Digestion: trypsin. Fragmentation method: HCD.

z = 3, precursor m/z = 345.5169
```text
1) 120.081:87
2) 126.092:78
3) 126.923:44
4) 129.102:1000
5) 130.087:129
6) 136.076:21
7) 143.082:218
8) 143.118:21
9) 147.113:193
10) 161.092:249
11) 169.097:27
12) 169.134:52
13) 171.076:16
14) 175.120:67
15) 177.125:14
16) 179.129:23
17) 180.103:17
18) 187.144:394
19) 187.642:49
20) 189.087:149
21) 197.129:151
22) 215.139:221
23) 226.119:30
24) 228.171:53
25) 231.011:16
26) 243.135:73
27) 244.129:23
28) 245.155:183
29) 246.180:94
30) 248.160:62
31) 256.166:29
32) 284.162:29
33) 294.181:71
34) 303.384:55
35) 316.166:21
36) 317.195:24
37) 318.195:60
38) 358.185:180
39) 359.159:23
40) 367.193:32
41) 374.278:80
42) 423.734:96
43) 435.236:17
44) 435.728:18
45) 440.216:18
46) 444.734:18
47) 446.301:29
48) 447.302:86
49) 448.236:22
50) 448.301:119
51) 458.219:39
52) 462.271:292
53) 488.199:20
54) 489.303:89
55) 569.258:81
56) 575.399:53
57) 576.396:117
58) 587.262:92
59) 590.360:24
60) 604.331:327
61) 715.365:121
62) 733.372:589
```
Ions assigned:
ion	m/z
y1-H2O	129.102
y1-NH3	130.087
y1	147.113
a2	161.092
b2-H2O	171.076
y3-NH3++	179.129
y3++	187.642
b2	189.087
y2-H2O	228.171
y4++	245.155
y2	246.180
b3-H2O	284.162
y6-H2O++	358.185
internal DDK	359.159
y6++	367.193
y3	374.278
y7++	423.734
internal EDDK	488.199
y4	489.303
y5	604.331
y6-H2O	715.365
y6	733.372
Rank 1: STIEDDKVK
Reliability: 0.99
Not ruled out: none found
PTMs: none; Molecular formula: C43H75N11O18; Monoisotopic mass: 1033.5292 Da; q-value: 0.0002; Measured neutral mass: 1033.529 Da; Residues the ladder does not order: S1-T2